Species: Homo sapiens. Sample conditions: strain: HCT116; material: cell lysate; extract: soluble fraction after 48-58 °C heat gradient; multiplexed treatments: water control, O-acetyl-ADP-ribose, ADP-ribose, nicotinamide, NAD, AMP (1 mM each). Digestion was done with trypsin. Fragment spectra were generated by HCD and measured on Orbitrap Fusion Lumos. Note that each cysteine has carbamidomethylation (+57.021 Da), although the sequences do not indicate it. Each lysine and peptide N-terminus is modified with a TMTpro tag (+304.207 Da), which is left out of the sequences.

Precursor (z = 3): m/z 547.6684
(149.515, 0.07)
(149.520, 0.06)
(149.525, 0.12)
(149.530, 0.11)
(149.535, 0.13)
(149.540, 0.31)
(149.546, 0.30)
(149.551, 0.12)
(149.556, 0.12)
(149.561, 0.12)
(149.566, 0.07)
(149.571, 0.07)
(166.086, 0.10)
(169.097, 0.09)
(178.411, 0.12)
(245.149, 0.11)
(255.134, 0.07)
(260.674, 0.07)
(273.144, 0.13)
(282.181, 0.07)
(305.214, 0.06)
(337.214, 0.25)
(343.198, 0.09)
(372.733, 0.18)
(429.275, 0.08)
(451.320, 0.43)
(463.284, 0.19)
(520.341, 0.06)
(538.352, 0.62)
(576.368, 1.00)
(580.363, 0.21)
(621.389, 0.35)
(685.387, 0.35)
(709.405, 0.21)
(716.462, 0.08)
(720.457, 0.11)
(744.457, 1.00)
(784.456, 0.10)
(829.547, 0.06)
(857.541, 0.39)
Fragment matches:
451.320 → y_1 +K
538.352 → y_2 +S
685.387 → y_3 +M(ox)
343.198 → y_3^2
784.456 → y_4 +V
463.284 → b_2 +SA
576.368 → b_3 +L
744.457 → b_5 +PA
857.541 → b_6 +L
520.341 → y_2-H2O
260.674 → y_2-H2O^2
621.389 → y_3-CH4SO
720.457 → y_4-CH4SO
716.462 → a_5
829.547 → a_6
169.097 → int(PA)
282.181 → int(ALP)
305.214 → intact tag
Putative peptide: SALPALVM(ox)SK
Conf.: near certain
Formula: C61[13C]14H131N13[15N]4O20S | Monoisotopic mass: 1639.9828 Da | Matched intensity: 63% | Bond coverage: 7 of 9 | Protein's organism: Homo sapiens | Precursor neutral mass: 1639.983 Da | Order taken from the database: S1-A2, P4-A5